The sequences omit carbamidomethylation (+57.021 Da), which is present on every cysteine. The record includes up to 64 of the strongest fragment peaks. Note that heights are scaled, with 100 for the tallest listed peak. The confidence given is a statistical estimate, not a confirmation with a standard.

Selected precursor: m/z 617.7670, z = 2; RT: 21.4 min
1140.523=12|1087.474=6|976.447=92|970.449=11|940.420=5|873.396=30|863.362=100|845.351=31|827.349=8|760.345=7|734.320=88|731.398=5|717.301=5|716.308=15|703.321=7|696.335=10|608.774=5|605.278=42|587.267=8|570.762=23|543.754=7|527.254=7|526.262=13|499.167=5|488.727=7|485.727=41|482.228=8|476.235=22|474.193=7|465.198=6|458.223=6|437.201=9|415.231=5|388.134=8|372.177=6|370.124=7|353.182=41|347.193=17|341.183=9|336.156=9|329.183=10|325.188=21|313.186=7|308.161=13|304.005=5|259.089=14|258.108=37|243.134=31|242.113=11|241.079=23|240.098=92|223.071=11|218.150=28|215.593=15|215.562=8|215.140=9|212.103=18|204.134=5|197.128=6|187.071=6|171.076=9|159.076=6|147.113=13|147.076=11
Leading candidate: EQLEEEEEAK with an M+1 precursor
Assignment confidence: highly likely, 90%
Molecular formula: C50H80N12O24
Theoretical neutral mass: 1232.5408 Da
Matched intensity: 65%
Cleavages seen: 8 of 9
Order not shown by the fragments: E1-Q2
Peak assignments: 147.113 (y1), 215.140 (int LE-CO), 218.150 (y2), 240.098 (b2-H2O), 241.079 (b2-NH3), 243.134 (int LE), 258.108 (b2), 329.183 (y3-H2O), 347.193 (y3), 353.182 (b3-H2O), 370.124 (int EEE-H2O), 372.177 (int LEE), 388.134 (int EEE), 458.223 (y4-H2O), 476.235 (y4), 482.228 (b4-H2O), 488.727 (y8^2), 543.754 (y9-H2O^2), 587.267 (y5-H2O), 605.278 (y5), 716.308 (y6-H2O), 734.320 (y6), 845.351 (y7-H2O), 863.362 (y7), 976.447 (y8), 1087.474 (y9-NH3)

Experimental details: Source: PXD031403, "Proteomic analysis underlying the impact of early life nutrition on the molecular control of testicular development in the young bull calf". This sample is of Bos taurus origin. The sample: material: testes parenchyma. The peptides come from proteins digested with trypsin. Data were collected with HCD fragmentation on Q Exactive.